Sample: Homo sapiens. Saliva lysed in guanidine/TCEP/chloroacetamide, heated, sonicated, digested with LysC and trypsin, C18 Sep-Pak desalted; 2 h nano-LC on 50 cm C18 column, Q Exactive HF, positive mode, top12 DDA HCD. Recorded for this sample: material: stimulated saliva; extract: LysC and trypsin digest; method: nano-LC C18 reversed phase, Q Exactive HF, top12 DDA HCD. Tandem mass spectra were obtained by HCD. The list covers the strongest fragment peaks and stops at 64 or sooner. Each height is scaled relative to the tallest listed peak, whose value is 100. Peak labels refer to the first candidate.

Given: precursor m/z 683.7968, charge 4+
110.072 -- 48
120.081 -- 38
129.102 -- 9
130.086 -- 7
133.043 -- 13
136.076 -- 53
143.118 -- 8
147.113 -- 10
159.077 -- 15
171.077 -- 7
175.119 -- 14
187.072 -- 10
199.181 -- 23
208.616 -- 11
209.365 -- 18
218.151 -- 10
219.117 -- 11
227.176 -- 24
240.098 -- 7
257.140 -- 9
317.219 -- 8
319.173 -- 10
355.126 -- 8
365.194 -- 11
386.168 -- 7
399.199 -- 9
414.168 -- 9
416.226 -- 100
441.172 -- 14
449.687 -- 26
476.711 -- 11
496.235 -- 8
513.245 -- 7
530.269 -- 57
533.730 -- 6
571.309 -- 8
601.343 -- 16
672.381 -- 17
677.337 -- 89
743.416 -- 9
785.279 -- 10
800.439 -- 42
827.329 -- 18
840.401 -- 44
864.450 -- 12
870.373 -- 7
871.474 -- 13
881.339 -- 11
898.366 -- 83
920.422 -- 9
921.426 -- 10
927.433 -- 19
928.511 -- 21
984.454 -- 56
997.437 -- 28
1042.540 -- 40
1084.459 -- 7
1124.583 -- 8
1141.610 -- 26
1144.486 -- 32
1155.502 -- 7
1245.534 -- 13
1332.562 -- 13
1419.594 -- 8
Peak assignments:
| m/z | ion |
|---|---|
| 110.072 | immonium H |
| 120.081 | immonium F |
| 133.043 | immonium C(cam) |
| 136.076 | immonium Y |
| 159.077 | int SA |
| 175.119 | y1 |
| 208.616 | y4(2+) |
| 319.173 | y3 |
| 365.194 | b3 |
| 399.199 | y4-NH3 |
| 414.168 | b7(2+) |
| 416.226 | y4 |
| 441.172 | b8-NH3(2+) |
| 449.687 | b8(2+) |
| 496.235 | b4 |
| 513.245 | y5-NH3 |
| 530.269 | y5 |
| 533.730 | b10-H2O(2+) |
| 677.337 | y6 |
| 827.329 | b7 |
| 840.401 | y7 |
| 870.373 | a8 |
| 881.339 | b8-NH3 |
| 898.366 | b8 |
| 927.433 | y8 |
| 984.454 | y9 |
| 997.437 | b9 |
| 1084.459 | b10 |
| 1144.486 | y10 |
| 1155.502 | b11 |
| 1245.534 | y11 |
| 1332.562 | y12 |
| 1419.594 | y13 |
Best candidate: INHMC(+57.02)GNAVSAGTSSTC(+57.02)GSYFNPGSR
Probability correct: 0.99
Next best: none in contention
Mods: carbamidomethylation on C5 and carbamidomethylation on C17
Elemental formula: C110H170N36O40S3
Calculated monoisotopic mass: 2731.1537 Da
Error: +1.6 ppm
Backbone bonds with an ion: 19 of 25
Observed mass: 2731.158 Da
Order taken from the database: I1-H3, C5-N7, G12-T13, G24-S25